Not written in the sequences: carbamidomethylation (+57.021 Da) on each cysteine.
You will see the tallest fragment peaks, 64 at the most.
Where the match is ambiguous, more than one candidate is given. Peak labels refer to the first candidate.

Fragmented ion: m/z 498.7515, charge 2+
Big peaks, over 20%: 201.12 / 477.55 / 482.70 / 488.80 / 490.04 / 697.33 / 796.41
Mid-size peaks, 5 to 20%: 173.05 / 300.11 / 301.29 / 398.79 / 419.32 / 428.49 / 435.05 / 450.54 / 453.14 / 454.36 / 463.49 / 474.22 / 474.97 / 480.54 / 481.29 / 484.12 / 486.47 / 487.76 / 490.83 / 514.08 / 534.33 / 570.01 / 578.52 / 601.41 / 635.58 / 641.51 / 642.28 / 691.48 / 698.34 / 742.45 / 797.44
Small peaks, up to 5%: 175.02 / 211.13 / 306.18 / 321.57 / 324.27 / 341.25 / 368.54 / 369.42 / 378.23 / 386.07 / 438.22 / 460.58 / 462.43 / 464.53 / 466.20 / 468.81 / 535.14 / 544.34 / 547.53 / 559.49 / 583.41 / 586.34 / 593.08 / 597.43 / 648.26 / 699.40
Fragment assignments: 306.18 y2 +MR | 419.32 y3 +I | 534.33 y4 +D | 697.33 y5 +Y | 796.41 y6 +V | 398.79 y6^2+ | 463.49 y7^2+ +E | 201.12 b2 +AE | 300.11 b3 +V | 691.48 b6 +YDI | 454.36 y7-18^2+ | 173.05 a2 | 535.14 y4 iso1 | 698.34 y5 iso1 | 797.44 y6 iso1
Top candidate: AEVYDIMR (confidence 0.99)
Chemical formula: C43H69N11O14S
Calculated monoisotopic mass: 995.4746 Da
Explained intensity: 30%
Bonds covered: 6 of 7
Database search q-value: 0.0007
Observed mass: 995.488 Da
Residues whose order the peaks leave open: M7-R8

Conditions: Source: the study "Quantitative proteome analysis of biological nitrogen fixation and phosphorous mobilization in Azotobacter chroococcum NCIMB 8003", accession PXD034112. Sample conditions: organism: Azotobacter chroococcum; strain: NCIMB 8003; material: cells. Cleaved with trypsin. Mass spectrometer: Orbitrap Fusion. Fragmentation method: CID. Expect fragment mass errors of up to 0.5 m/z.